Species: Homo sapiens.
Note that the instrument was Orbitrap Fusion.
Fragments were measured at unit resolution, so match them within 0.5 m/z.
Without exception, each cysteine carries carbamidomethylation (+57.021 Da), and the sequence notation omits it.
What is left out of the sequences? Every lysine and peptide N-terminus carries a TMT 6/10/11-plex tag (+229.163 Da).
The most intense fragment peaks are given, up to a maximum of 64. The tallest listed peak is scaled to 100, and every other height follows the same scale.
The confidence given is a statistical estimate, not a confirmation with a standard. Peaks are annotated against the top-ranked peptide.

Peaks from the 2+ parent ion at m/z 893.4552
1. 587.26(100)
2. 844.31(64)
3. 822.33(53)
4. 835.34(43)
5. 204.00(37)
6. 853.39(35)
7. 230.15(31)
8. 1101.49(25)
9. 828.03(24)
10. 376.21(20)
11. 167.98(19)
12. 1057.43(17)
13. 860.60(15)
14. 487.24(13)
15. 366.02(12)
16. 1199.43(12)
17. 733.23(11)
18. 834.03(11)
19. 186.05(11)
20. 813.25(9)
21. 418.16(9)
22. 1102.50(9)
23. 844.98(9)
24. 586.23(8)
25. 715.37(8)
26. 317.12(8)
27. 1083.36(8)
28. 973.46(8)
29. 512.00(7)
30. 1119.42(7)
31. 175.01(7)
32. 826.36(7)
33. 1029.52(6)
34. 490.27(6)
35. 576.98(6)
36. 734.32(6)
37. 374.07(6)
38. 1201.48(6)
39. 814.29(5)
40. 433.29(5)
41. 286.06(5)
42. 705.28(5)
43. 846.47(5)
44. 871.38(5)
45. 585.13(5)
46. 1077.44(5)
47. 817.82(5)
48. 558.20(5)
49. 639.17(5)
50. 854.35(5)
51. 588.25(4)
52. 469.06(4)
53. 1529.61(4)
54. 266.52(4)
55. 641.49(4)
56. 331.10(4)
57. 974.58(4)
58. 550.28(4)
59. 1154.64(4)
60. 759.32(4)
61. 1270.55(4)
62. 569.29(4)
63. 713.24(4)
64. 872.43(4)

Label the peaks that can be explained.
* 376.21 = y1 +K
* 490.27 = y2 +N
* 587.26 = y3 +P
* 759.32 = y5 +GD
* 973.46 = y7 +LT
* 1102.50 = y8 +E
* 1201.48 = y9 +V
* 317.12 = b1 +S
* 418.16 = b2 +T
* 585.13 = b3 +S(ph)
* 813.25 = b5 +VE
* 1199.43 = b9
* 569.29 = y3-18
* 1270.55 = y10-98
* 586.23 = b4-98
* 715.37 = b5-98
* 1101.49 = b9-98
* 487.24 = b3-98 or y7^2
* 844.31 = p-98^2
* 588.25 = y3 M+1
* 814.29 = b5 M+1
* 974.58 = y7 M+1

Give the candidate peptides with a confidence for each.
STS(ph)VELTGDPNK (confidence 0.95)

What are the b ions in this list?
b1, b2, b3, b5 and b9.

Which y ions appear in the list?
y1, y2, y3, y5, y7, y8 and y9.